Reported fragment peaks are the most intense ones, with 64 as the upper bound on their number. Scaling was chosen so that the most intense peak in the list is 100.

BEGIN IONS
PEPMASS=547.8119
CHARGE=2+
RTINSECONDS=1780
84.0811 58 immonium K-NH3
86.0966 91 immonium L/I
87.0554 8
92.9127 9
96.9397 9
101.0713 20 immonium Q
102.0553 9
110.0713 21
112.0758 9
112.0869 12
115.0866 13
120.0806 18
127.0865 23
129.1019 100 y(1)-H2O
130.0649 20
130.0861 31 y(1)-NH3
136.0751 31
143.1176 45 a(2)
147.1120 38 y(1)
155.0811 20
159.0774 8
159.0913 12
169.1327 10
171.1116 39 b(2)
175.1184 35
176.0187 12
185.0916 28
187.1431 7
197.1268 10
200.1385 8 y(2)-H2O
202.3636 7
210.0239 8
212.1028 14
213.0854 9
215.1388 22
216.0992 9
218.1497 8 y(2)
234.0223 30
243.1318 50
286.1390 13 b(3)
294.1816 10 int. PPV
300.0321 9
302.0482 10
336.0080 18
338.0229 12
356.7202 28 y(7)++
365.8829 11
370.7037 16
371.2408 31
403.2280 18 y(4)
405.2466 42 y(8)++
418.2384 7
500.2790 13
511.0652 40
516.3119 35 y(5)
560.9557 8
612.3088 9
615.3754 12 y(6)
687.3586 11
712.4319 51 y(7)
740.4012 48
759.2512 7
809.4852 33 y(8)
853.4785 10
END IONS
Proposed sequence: VADPPVLGQAK
Certainty: 99%
Other possibilities: none in contention
Mods: none | Chemical formula: C49H83N13O15 | Calculated mass: 1093.6132 Da | Share of listed intensity explained: 48% | Bonds covered: 8 of 10 | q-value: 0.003 | From protein: Putative Extracellular ligand-binding receptor (NITMOv2_3703, A0A0K2GGK7) | Location: 43-53 | Taxon: Nitrospira moscoviensis | Termini: one end was not made by the enzyme | Stretches of unproven order: V1-A2, G8-Q9

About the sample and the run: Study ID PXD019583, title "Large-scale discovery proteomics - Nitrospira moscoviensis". The sample is from Nitrospira moscoviensis. Sample conditions: run type: fraction series; strain: M-1; genome: NZ_CP011801.1; material: cells; medium: NOB mineral salts medium with nitrite; setting: membrane bioreactor, steady state; extract: soluble protein fraction, high pH reversed-phase fractionated; fraction: high pH fraction 3. Protein cleavage by trypsin. Instrument: Q Exactive.